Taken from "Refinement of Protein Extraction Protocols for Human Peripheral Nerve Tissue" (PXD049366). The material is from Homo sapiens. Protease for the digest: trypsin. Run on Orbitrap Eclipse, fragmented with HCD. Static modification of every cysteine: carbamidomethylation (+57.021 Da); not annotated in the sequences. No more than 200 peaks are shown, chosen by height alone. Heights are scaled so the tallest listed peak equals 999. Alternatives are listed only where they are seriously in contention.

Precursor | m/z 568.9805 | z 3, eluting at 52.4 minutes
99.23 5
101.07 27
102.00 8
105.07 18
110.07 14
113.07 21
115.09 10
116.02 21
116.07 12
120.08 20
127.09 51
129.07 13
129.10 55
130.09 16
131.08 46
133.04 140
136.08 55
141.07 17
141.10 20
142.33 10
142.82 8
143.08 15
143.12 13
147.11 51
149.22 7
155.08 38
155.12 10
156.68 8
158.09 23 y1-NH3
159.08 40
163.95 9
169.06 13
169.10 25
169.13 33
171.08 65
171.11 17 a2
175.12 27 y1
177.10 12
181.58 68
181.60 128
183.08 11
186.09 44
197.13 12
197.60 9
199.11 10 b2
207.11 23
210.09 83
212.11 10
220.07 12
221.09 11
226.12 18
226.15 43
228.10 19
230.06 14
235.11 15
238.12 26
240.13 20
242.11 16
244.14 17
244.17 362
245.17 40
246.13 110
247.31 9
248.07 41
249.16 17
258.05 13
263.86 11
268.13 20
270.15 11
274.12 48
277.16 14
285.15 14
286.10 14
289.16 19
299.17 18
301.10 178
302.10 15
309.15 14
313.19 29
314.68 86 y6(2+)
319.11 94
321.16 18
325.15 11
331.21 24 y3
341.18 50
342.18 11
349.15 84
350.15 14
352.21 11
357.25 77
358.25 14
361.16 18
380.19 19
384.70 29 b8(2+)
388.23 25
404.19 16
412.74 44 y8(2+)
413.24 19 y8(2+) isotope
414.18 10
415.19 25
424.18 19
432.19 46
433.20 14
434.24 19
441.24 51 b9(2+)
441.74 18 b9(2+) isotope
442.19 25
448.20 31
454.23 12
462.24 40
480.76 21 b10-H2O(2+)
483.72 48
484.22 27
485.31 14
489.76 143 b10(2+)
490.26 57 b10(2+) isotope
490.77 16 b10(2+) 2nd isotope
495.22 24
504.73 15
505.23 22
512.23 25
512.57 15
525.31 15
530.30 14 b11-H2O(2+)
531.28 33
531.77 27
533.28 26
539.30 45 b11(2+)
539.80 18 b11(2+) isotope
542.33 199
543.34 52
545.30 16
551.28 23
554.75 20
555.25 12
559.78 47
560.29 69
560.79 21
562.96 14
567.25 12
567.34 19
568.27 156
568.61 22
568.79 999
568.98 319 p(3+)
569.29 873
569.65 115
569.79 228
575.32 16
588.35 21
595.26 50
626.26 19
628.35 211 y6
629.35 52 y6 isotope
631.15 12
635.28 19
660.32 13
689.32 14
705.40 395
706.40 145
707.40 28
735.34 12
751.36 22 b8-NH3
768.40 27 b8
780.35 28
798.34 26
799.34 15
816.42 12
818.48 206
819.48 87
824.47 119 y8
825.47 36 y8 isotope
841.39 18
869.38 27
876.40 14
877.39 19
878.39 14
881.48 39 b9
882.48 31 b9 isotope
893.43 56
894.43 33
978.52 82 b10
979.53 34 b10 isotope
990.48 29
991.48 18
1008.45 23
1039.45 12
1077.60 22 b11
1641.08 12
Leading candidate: PTKPAASDLPVPAEGVR
Conf.: 0.50
Alternatives: none close
Neutral mass: 1703.920 Da